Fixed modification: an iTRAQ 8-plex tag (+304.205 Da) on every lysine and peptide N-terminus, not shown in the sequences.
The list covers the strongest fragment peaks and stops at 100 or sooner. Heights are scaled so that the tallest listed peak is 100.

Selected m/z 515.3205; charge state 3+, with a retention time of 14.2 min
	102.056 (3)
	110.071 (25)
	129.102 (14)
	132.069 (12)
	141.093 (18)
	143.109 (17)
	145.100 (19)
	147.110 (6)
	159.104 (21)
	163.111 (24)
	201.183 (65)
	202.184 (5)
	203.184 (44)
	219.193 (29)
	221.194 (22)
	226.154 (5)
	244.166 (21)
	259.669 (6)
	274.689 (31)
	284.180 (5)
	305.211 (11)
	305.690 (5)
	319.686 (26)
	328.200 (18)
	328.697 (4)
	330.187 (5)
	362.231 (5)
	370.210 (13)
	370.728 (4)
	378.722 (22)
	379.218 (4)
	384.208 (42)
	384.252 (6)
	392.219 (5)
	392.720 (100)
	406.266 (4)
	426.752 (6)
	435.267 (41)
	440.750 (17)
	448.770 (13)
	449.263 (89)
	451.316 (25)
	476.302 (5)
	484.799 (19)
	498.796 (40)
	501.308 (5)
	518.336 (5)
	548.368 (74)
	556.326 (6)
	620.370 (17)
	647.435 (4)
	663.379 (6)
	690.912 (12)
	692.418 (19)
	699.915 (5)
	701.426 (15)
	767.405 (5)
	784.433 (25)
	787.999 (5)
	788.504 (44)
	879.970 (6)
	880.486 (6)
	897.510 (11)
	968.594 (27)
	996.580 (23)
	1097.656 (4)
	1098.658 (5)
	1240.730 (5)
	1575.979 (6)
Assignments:
- y1 +K, 451.316
- y2 +P, 548.368
- y2^2, 274.689
- y3 +V, 647.435
- b1 +G, 362.231
- b2 +R, 518.336
- b2^2, 259.669
- b3^2 +H, 328.200
- b4 +E, 784.433
- b4^2, 392.720
- b5 +I, 897.510
- b5^2, 449.263
- b6 +V, 996.580
- b6^2, 498.796
- b2-NH3, 501.308
- b3-NH3^2, 319.686
- b4-NH3, 767.405
- b4-NH3^2, 384.208
- b5-NH3, 880.486
- b5-NH3^2, 440.750
- a6, 968.594
- immonium E, 102.056
- immonium H, 110.071
- cleaved tag, 305.211
Peptide: GRHEIVPK (prob. 99%)
Modified residues: only the fixed ones | Monoisotopic mass: 1542.9456 Da | Mass error: -3.8 ppm | Bonds covered: 7 of 7

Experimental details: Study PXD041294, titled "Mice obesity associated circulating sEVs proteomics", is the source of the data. The study asks how obesity changes the protein cargo of circulating small extracellular vesicles (sEVs) and how this affects breast cancer. Plasma sEVs from C57BL/6 mice fed a high fat diet or a matched control diet (4 female and 4 male each) were profiled by iTRAQ 8-plex quantitative proteomics, with all groups pooled into one labelled mixture. Experimental condition: organism: Mus musculus; strain: C57BL/6; material: circulating small extracellular vesicles from blood; extract: ultracentrifugation-purified small extracellular vesicles, tryptic peptides; diet: control diet and high fat diet samples mixed (iTRAQ). Protease: trypsin. Acquisition instrument: Q Exactive.